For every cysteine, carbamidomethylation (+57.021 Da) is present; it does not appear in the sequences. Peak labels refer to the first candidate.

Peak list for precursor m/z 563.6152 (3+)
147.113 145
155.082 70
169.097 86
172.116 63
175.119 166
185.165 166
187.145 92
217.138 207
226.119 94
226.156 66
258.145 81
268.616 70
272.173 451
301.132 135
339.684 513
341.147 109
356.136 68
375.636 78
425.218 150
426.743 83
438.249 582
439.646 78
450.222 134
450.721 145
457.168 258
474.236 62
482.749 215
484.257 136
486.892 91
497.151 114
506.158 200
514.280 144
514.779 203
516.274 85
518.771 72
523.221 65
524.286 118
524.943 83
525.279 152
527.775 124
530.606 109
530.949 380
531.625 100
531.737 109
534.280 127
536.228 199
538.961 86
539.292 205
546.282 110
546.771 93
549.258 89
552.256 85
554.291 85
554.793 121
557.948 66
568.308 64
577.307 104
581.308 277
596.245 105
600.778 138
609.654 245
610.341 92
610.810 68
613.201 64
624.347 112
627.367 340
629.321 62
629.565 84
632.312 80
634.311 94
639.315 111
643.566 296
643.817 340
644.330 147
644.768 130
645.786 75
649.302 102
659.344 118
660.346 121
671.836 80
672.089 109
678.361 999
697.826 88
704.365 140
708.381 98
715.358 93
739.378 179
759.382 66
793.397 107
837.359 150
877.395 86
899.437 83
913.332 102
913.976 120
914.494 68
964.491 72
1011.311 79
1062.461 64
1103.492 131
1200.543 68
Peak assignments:
m/z 175.119: y1
m/z 268.616: y4^2+
m/z 272.173: y2
m/z 341.147: internal PQD
m/z 426.743: b8^2+
m/z 438.249: y4-H3PO4
m/z 482.749: y9-H3PO4^2+
m/z 484.257: b9^2+
m/z 518.771: b10-H2O^2+
m/z 523.221: y9-NH3^2+
m/z 527.775: b10^2+
m/z 530.949: p-H3PO4^3+
m/z 531.737: y9^2+
m/z 536.228: y4
m/z 568.308: b11-H2O^2+
m/z 577.307: b11^2+
m/z 610.341: b6-NH3
m/z 624.347: y6-H3PO4
m/z 627.367: b6
m/z 632.312: y12-H3PO4^2+
m/z 660.346: b13-H3PO4^2+
m/z 739.378: y7-H3PO4
m/z 837.359: y7
m/z 964.491: y9-H3PO4
m/z 1062.461: y9
Ranking:
#1 KAKPAMPQDSVPS[Phospho]PR [0.99]
Mods: phosphorylation on S13
Precursor error: +7.1 ppm
Share of listed intensity explained: 29%
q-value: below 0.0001

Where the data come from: Material from Mus musculus was analysed. Sample details: strain: C57; material: sensorimotor cortex homogenate; treatment: alpha-synuclein preformed fibrils; time: 3 months post-injection; extract: phosphopeptide enrichment (PolyMAC). Proteolysis was carried out with trypsin. Precursors were fragmented using HCD; instrument: Orbitrap Fusion Lumos.